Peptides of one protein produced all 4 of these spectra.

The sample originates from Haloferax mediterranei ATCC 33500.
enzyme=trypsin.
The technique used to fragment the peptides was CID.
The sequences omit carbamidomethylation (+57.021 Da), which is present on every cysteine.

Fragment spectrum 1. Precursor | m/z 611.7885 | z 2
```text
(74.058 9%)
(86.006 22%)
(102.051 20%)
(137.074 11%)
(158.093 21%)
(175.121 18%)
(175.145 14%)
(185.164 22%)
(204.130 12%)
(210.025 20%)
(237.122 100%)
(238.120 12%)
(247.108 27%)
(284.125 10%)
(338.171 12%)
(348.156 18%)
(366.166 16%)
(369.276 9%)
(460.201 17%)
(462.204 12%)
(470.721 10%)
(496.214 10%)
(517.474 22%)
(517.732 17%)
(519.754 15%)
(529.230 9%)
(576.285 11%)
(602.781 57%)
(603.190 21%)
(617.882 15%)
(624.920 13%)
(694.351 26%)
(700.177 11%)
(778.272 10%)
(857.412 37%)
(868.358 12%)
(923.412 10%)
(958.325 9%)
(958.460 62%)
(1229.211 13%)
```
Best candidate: TYTYQDLYR
Estimated confidence: 99%
Annotation:
237.122 a2
958.460 y7
602.781 precursor-H2O 2+
857.412 y6
247.108 b2-H2O
694.351 y5
158.093 y1-NH3
175.121 y1
348.156 b3-H2O
366.166 b3
338.171 a3
529.230 b4

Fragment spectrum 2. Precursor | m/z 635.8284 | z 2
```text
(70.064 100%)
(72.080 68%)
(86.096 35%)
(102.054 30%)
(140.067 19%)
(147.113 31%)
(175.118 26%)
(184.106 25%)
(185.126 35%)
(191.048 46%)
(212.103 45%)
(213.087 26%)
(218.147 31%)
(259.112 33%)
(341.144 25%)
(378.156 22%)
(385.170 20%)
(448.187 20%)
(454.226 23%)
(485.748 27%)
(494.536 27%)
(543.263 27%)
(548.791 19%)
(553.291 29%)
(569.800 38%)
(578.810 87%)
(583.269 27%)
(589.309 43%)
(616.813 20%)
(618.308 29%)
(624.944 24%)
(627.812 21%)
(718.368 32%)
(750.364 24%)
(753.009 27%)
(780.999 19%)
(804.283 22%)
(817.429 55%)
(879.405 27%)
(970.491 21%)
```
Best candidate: NPEIVEEIEAK
Estimated confidence: 99%
Annotation:
70.064 imm(P)
578.810 y10 2+
72.080 imm(V)
817.429 y7
212.103 b2
589.309 y5
569.800 y10-H2O 2+
86.096 imm(L/I)
718.368 y6
218.147 y2
147.113 y1
102.054 imm(E)
553.291 b5
341.144 b3
184.106 a2
454.226 b4

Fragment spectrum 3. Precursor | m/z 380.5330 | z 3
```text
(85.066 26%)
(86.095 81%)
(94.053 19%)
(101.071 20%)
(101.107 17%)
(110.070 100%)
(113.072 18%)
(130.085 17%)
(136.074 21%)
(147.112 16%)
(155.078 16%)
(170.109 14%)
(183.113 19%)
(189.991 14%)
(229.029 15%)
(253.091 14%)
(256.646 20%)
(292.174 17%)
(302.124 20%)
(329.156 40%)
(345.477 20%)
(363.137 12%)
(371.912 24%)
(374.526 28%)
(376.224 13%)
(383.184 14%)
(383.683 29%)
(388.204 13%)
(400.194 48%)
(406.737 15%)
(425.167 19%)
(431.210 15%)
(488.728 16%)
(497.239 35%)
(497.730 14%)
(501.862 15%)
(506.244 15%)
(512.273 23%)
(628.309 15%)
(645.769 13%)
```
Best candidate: RGDALDHLDK
Estimated confidence: 98%
Annotation:
110.070 imm(H)
86.095 imm(L/I)
400.194 b4
329.156 b3
497.239 b9 2+
374.526 precursor-H2O 3+
512.273 y4
256.646 y4 2+
101.107 imm(K)
130.085 y1-NH3
488.728 b9-NH3 2+
147.112 y1
431.210 b8-NH3 2+
628.309 b6
253.091 int. DH
383.184 b7 2+

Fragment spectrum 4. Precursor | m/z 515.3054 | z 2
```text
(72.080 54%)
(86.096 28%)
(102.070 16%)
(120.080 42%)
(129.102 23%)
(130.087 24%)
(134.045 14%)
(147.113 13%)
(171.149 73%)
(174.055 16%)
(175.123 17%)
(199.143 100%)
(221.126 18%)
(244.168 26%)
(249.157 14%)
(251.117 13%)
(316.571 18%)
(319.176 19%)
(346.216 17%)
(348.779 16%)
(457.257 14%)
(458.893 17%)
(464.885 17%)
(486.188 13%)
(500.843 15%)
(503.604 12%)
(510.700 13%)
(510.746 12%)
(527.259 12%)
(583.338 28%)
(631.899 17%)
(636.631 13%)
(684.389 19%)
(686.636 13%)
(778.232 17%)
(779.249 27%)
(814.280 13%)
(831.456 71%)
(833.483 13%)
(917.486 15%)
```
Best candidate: VVFTPELPK
Estimated confidence: 99%
Annotation:
199.143 b2
171.149 a2
831.456 y7
72.080 imm(V)
120.080 imm(F)
583.338 y5
86.096 imm(L/I)
244.168 y2
130.087 y1-NH3
129.102 y1-H2O
684.389 y6
346.216 b3
457.257 y8-NH3 2+
147.113 y1

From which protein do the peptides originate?
Acetate--CoA ligase (acs, I3R9Q5).

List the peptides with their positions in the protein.
TYTYQDLYR (112-120), RGDALDHLDK (197-206), VVFTPELPK (612-620), NPEIVEEIEAK (648-658).

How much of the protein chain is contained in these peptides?
6% of the sequence (39 out of 664 residues).